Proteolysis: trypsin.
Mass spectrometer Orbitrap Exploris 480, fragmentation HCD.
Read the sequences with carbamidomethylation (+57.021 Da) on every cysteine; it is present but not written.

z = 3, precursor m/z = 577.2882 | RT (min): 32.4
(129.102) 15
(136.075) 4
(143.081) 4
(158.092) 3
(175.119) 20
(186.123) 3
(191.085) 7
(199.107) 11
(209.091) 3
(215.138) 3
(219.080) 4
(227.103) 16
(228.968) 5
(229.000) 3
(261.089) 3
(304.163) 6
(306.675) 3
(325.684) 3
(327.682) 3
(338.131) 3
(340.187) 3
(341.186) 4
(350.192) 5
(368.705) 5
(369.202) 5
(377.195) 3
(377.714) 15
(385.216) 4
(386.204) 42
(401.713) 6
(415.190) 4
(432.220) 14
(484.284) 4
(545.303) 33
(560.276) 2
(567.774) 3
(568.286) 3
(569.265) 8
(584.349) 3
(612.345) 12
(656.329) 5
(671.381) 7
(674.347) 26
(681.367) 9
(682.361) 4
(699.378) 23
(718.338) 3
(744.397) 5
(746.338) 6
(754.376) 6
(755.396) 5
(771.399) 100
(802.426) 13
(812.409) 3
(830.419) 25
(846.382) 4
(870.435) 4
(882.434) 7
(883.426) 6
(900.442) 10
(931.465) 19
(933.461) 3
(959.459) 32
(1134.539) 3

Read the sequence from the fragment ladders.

A neutral mass of 1728.843 Da follows from the precursor at m/z 577.2882 with charge 3+.

y series read C-terminus first; origin at water plus a proton (19.018):
y1 175.119: +156.101 = R
y2 304.163: +129.044 = E
y3 432.220: +128.057 = Q
y4 545.303: +113.083 = L/I
y5 674.347: +129.044 = E
y6 771.399: +97.052 = P
y7 900.442: +129.043 = E
Mass difference, last y ion to MH+: 829.41 = a gap of unknown composition

b-ion ladder, read starting at the N-terminus, from a single proton (1.007):
b 385.216: +384.209 = a gap of unknown composition
b 484.284: +99.068 = V
b 612.345: +128.061 = Q
b 699.378: +87.033 = S
b 830.419: +131.041 = M
b 959.459: +129.040 = E

These singly charged ions give only part of the sequence: <384.209>VQSMEPELQER. Mass does not tell L from I, so L stands for either.

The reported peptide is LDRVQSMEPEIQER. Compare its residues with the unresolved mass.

384.209: LDR, 384.212 by calculation
Peptide mass: 1728.846 Da (calculated).

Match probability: 99%
Peak annotations: 158.092 is y(1)-NH3, 175.119 is y(1), 191.085 is int. SM-CO, 199.107 is int. EP-CO, 209.091 is int. EP-H2O, 219.080 is int. SM, 227.103 is int. EP, 261.089 is int. ME, 304.163 is y(2), 306.675 is b(5)^2, 340.187 is int. PEI, 341.186 is b(6)-H2O^2, 350.192 is b(6)^2, 377.195 is y(6)-H2O^2, 385.216 is b(3), 386.204 is y(6)^2, 415.190 is y(3)-NH3, 432.220 is y(3), 484.284 is b(4), 545.303 is y(4), 584.349 is a(5), 612.345 is b(5), 656.329 is y(5)-H2O, 671.381 is a(6), 674.347 is y(5), 681.367 is b(6)-H2O, 699.378 is b(6), 754.376 is y(6)-NH3, 771.399 is y(6), 802.426 is a(7), 812.409 is b(7)-H2O, 830.419 is b(7), 882.434 is y(7)-H2O, 900.442 is y(7), 931.465 is a(8), 959.459 is b(8)